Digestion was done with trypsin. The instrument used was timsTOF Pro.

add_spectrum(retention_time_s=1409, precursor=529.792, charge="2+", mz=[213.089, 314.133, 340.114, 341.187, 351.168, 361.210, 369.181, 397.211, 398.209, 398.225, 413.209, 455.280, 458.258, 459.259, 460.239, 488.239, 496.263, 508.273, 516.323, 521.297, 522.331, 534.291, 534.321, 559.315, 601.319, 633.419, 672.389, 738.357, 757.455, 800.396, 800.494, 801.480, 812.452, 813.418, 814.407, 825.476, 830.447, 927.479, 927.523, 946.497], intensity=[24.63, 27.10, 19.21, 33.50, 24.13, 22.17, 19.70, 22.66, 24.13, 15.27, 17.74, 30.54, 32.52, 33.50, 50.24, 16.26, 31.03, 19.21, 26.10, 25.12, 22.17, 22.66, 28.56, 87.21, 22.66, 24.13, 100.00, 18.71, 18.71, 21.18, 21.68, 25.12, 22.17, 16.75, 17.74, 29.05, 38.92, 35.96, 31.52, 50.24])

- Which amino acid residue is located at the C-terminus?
  Lysine, symbol K.

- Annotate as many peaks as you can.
  361.210 is y3, 458.258 is y4, 559.315 is y5, 672.389 is y6, 830.447 is y8, 601.319 is b6, 812.452 is y8-H2O, 927.479 is y9-H2O, 369.181 is b4-H2O, 314.133 is int. TPD

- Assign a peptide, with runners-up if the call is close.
  LDGTITPDVK
Posterior probability: 0.99

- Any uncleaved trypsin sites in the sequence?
  There are none.

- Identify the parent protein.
  Dihydrolipoyl dehydrogenase (lpdA-1, Q57D13), residues 73 to 82.